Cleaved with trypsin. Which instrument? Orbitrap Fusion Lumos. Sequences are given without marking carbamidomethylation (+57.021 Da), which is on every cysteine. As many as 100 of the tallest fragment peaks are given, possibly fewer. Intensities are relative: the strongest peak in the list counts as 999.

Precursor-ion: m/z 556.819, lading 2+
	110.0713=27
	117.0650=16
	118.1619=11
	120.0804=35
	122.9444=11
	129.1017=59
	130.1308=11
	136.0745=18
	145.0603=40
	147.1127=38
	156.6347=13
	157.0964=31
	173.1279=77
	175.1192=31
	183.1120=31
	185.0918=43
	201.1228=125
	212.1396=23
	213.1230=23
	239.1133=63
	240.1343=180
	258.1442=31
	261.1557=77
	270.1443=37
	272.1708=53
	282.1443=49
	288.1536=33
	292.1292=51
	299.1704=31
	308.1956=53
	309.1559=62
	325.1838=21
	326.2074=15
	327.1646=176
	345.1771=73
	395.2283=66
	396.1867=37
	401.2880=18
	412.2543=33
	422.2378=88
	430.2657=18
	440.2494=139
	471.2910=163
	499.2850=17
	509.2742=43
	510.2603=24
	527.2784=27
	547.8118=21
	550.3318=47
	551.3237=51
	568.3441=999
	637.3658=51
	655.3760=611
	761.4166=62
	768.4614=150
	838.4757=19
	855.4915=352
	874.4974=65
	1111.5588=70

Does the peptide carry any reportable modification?
No.

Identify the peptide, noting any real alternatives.
GSLSLSPPLNK (99%)

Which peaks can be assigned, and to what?
147.1127 y(1), 261.1557 y(2), 471.2910 y(4), 568.3441 y(5), 655.3760 y(6), 768.4614 y(7), 855.4915 y(8), 145.0603 b(2), 258.1442 b(3), 345.1771 b(4), 129.1017 y(1)-18, 637.3658 y(6)-18, 240.1343 b(3)-18, 327.1646 b(4)-18, 440.2494 b(5)-18, 527.2784 b(6)-18, 117.0650 a(2), 547.8118 precursor-18^2, 157.0964 int(SP-28), 173.1279 int(SL-28), 183.1120 int(SL-18), 185.0918 int(SP), 201.1228 int(SL), 270.1443 int(SLS-18), 282.1443 int(SPP), 288.1536 int(SLS), 308.1956 int(PPL), 325.1838 int(PLN), 395.2283 int(LSPP), 422.2378 int(PPLN)